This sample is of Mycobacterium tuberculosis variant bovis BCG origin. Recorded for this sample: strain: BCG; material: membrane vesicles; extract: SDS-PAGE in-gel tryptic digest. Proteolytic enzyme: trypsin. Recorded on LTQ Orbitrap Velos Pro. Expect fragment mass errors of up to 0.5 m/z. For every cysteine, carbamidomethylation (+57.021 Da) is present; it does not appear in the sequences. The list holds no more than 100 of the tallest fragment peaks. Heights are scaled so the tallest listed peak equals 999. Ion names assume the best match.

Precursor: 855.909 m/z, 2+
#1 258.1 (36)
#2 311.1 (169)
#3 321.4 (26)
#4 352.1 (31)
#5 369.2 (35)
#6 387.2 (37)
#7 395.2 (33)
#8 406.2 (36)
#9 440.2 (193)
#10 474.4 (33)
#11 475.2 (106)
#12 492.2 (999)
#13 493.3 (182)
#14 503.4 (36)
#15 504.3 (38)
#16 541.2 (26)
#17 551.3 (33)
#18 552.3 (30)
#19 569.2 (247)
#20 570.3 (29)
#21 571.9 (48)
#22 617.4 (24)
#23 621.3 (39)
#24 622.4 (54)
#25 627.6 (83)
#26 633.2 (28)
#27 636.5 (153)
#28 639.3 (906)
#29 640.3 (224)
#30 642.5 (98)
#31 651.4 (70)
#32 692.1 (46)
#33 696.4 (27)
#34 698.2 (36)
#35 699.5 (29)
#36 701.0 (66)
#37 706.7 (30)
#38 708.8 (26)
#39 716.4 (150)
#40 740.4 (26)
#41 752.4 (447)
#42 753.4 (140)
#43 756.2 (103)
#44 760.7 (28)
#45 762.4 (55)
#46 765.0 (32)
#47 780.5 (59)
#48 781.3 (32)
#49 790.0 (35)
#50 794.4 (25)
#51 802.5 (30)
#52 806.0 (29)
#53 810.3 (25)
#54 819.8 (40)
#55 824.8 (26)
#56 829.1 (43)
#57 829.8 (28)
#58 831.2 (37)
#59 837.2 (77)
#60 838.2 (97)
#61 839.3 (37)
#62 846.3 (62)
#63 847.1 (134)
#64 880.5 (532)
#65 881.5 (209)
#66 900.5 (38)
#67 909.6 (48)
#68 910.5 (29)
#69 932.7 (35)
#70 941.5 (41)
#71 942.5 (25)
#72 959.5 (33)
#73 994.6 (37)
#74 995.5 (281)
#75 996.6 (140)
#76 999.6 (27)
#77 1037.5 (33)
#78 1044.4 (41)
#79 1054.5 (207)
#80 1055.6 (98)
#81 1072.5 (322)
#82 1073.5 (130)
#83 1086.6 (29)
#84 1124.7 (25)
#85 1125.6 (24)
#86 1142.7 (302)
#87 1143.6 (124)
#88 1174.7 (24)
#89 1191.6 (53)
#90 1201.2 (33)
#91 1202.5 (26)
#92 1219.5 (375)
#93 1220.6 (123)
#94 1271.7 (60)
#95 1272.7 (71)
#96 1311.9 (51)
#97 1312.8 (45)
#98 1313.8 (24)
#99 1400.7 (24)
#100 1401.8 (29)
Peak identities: 311.1 [b3+]; 395.2 [y3+]; 440.2 [b4+]; 475.2 [y4-NH3+]; 492.2 [y4+]; 493.3 [y4+ M+1]; 541.2 [a5+]; 551.3 [b5-H2O+]; 569.2 [b5+]; 570.3 [b5+ M+1]; 621.3 [y5-H2O+]; 622.4 [y5-NH3+]; 627.6 [y10-H2O++]; 636.5 [y10++]; 639.3 [y5+]; 640.3 [y5+ M+1]; 698.2 [b6-H2O+]; 716.4 [b6+]; 752.4 [y6+]; 753.4 [y6+ M+1]; 847.1 [precursor-H2O++]; 880.5 [y7+]; 881.5 [y7+ M+1]; 941.5 [b8-H2O+]; 959.5 [b8+]; 995.5 [y8+]; 996.6 [y8+ M+1]; 1054.5 [b9-H2O+]; 1055.6 [b9-H2O+ M+1]; 1072.5 [b9+]; 1073.5 [b9+ M+1]; 1124.7 [y9-H2O+]; 1142.7 [y9+]; 1143.6 [y9+ M+1]; 1191.6 [a10+]; 1202.5 [b10-NH3+]; 1219.5 [b10+]; 1220.6 [b10+ M+1]; 1271.7 [y10+]; 1400.7 [y11+]
Best candidate: [Gln->pyro-Glu]-QAQEEFDKLFPGYR (confidence 0.99)
Modified residues: cyclisation to pyroglutamate on the N-terminus
Cleavages seen: 9 of 13
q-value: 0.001
Protein: Trehalose monomycolate exporter MmpL3 (mmpL3, P9WJV5)
Observed mass: 1709.803 Da